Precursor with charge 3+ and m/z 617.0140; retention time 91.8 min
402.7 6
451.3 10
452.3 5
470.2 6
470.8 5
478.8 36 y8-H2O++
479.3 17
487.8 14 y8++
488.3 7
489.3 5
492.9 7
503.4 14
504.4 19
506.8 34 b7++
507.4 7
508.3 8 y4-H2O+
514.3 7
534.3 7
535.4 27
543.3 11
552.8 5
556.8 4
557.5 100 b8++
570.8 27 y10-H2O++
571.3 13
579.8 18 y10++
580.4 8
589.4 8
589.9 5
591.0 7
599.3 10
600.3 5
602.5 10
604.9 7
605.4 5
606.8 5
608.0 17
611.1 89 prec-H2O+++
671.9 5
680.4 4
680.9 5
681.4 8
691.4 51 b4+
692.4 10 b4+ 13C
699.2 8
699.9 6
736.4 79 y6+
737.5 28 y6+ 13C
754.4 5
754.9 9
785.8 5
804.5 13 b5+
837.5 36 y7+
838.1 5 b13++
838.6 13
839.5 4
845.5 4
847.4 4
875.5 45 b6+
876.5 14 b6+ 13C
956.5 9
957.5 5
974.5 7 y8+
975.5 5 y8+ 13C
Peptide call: (tmtpro)-SLADLAHTPLFFGR
Conf.: confident
Monoisotopic mass: 1848.0219 Da | Mass error: -0.9 ppm | Intensity explained: 63% | Bond coverage: 6 of 13 | Source protein: ATP-dependent DNA helicase rep (KY5_3645, A0A291QB10)

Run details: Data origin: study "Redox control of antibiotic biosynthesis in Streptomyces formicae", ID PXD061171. organism=Streptomyces formicae. Conditions of this sample: material: whole-cell biomass; medium: SFM agar; time: 5 days growth. enzyme=trypsin. Note that the data were acquired on Orbitrap Eclipse with CID fragmentation. MS2 resolution: low (0.5 m/z tolerance).